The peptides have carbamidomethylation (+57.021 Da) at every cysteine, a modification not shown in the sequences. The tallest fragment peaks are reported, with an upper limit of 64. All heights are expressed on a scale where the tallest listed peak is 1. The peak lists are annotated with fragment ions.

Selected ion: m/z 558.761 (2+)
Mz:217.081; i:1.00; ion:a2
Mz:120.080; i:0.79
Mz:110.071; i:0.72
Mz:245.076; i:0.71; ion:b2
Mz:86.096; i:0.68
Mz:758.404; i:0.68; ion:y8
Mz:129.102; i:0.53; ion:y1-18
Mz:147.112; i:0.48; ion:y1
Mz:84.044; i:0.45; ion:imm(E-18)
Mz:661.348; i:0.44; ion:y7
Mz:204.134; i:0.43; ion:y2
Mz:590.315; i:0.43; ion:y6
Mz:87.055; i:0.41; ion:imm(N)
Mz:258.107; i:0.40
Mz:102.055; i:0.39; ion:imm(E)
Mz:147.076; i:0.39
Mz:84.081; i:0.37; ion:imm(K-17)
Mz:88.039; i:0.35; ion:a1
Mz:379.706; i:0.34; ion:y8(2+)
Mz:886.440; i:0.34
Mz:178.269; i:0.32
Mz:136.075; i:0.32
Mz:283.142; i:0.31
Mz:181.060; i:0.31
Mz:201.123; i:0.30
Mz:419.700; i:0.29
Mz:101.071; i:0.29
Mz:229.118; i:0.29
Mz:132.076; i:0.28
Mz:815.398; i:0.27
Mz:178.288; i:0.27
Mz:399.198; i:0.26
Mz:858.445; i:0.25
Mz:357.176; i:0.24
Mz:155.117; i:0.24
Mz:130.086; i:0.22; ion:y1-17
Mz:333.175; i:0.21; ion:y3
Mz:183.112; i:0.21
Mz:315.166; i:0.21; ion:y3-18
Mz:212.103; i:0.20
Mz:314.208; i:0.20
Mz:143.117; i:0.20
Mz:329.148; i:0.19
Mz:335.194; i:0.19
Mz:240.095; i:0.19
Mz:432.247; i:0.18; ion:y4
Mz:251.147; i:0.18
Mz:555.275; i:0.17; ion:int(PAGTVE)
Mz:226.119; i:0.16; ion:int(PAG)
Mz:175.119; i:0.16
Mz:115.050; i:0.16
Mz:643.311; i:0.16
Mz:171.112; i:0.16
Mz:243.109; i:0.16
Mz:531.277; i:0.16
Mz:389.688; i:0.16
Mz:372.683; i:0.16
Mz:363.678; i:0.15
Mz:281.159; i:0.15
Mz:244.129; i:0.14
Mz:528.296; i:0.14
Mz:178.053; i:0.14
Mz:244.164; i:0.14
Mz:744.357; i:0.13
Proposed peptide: DENPAGTVEGK [very strong]
PTMs: none
Molecular formula: C45H73N13O20
Theoretical neutral mass: 1115.5095 Da
Explained intensity: 42%
Protein: C-type lectin domain family 11 member A (CLEC11A, Q9Y240)
Residues: 63-73
Measured neutral mass: 1115.507 Da
Peptide ends: one end was not made by the enzyme
Residues whose order the peaks leave open: D1-E2, G6-T7

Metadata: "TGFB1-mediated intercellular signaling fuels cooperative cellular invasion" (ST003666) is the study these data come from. The sample is from Homo sapiens. Proteins were cut into peptides with trypsin. Run on Thermo Orbitrap Fusion Lumos Tribrid, fragmented with HCD.